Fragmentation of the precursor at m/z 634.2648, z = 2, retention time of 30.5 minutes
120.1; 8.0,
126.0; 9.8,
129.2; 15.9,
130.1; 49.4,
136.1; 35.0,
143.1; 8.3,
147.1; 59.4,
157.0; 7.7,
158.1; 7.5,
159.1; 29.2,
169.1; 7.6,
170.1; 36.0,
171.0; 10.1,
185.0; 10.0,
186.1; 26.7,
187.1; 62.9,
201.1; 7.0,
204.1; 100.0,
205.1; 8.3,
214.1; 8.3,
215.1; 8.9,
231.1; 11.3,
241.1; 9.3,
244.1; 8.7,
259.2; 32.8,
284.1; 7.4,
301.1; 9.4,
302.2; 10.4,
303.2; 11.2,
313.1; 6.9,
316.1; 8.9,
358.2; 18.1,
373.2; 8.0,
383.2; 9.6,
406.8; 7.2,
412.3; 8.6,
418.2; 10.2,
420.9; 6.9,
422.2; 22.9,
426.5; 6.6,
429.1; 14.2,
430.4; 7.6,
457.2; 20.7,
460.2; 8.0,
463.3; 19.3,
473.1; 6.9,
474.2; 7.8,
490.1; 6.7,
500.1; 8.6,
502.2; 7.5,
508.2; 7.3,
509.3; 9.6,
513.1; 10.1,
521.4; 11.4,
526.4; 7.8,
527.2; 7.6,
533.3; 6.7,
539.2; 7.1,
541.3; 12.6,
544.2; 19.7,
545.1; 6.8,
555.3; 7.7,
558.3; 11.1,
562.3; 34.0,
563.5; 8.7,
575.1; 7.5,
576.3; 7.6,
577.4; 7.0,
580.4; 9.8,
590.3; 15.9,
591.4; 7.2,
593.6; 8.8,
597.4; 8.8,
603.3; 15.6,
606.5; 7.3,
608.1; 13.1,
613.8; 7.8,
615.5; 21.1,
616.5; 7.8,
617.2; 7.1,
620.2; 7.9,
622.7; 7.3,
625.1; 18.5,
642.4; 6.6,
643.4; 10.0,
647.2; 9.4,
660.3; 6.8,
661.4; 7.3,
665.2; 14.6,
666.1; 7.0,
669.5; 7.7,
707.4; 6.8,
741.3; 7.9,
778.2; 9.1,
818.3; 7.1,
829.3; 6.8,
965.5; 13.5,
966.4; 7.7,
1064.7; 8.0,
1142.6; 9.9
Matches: {"EEYWGGQDVGQ": "high, 99%"}
Modifications: none
Mass error: -0.2 ppm
Source protein: Extracellular solute-binding protein family 1 (Ccel_2112, B8I424)
Location: 382-392
Species: Ruminiclostridium cellulolyticum
Measured neutral mass: 1266.515 Da
Cleavage: one end was not made by the enzyme
Stretches of unproven order: G6-Q7
Explained peaks:
129.2  y1-H2O
130.1  y1-NH3
136.1  imm(Y)
147.1  y1
159.1  imm(W)
186.1  y2-H2O
187.1  y2-NH3
204.1  y2
231.1  a2
241.1  b2-H2O
259.2  b2
303.2  y3
418.2  y4
422.2  b3
590.3  b4-H2O
591.4  b4-H2O M+1
603.3  y6
608.1  b4
642.4  y7-H2O
647.2  b5-H2O
660.3  y7
665.2  b5
666.1  b5 M+1
829.3  y8-NH3
965.5  b8
966.4  b8 M+1

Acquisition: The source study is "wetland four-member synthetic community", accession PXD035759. Sample conditions: organism: Ruminiclostridium cellulolyticum + Desulfovibrio vulgaris + Methanospirillum hungatei + Methanosaeta concilii; strain: H10 + Hildenborough + JF-1 + GP6; material: cells (quad-culture cell pellet); medium: modified VM medium with 10 g/L cellulose. Digestion protease: trypsin. How were the spectra acquired? On LTQ Orbitrap Elite, using HCD. Low-resolution MS/MS; allow 0.5 m/z on fragment masses.